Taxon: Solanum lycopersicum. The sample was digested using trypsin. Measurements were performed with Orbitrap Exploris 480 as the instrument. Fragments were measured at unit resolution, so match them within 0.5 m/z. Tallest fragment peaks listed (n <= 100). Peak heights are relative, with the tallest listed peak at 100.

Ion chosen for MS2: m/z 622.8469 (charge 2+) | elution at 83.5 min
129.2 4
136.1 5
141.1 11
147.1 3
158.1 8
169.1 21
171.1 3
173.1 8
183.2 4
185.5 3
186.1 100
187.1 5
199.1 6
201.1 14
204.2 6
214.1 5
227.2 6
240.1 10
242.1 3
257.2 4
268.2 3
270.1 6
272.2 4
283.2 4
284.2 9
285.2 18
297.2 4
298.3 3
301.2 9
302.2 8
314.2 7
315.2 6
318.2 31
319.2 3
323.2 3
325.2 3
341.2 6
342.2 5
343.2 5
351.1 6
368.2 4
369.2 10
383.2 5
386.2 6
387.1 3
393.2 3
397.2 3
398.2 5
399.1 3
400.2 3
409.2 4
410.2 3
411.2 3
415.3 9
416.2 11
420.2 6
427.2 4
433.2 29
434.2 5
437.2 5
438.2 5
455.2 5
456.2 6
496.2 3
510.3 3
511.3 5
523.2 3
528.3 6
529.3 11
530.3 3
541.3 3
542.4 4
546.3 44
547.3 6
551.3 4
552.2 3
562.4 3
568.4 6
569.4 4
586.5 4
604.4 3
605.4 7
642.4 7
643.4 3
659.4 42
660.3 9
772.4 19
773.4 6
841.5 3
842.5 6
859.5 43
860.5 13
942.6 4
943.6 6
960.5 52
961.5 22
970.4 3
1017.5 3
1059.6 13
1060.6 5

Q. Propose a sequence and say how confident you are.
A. {"ANVTSIILDNGK": "99%"}

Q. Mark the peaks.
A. y1-H2O 129.2; y1 147.1; a2 158.1; b2-NH3 169.1; b2 186.1; y2 204.2; a3 257.2; b3-NH3 268.2; b3 285.2; y3-NH3 301.2; y3 318.2; b4-H2O 368.2; b4-NH3 369.2; b4 386.2; y4-H2O 415.3; y4-NH3 416.2; y4 433.2; y4 iso1 434.2; b5-H2O 455.2; b5-NH3 456.2; y5-H2O 528.3; y5-NH3 529.3; y5-NH3 iso1 530.3; y5 546.3; y5 iso1 547.3; b6-H2O 568.4; b6 586.5; y6-NH3 642.4; y6-NH3 iso1 643.4; y6 659.4; y6 iso1 660.3; y7 772.4; y7 iso1 773.4; y8-H2O 841.5; y8-NH3 842.5; y8 859.5; y8 iso1 860.5; y9-H2O 942.6; y9-NH3 943.6; y9 960.5; y9 iso1 961.5; y10 1059.6; y10 iso1 1060.6